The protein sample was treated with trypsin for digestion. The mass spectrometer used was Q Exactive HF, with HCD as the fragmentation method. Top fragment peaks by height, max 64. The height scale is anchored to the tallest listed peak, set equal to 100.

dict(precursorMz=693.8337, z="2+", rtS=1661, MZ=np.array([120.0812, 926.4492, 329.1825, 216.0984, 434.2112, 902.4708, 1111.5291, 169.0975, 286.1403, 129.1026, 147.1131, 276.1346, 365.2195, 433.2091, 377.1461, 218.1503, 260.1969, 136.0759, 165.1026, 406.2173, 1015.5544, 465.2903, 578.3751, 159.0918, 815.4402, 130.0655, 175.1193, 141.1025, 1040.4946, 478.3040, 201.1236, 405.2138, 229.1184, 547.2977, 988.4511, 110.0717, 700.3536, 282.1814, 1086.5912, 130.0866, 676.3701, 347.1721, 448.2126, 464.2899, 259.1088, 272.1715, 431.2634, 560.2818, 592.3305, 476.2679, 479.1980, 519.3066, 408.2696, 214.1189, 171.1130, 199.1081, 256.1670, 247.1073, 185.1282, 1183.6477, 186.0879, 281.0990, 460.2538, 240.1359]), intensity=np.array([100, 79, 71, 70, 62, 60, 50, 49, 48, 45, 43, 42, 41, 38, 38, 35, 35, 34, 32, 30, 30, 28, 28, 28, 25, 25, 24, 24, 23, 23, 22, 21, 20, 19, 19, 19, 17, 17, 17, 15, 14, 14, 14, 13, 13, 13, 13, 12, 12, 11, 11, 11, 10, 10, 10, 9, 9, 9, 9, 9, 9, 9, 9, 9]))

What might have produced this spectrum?
FQANPEANWGPR - almost certain, 99%

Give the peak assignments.
120.0812 = Imm-F | 926.4492 = y_8+ | 1111.5291 = y_10+ | 276.1346 = b_2+ | 159.0918 = Imm-W | 175.1193 = y_1+ | 1040.4946 = y_9+ | 700.3536 = y_6+ | 347.1721 = b_3+ | 259.1088 = b_2-NH3+ | 272.1715 = y_2+

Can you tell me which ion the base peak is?
m/z 120.0812 represents Imm-F, namely the immonium ion of phenylalanine.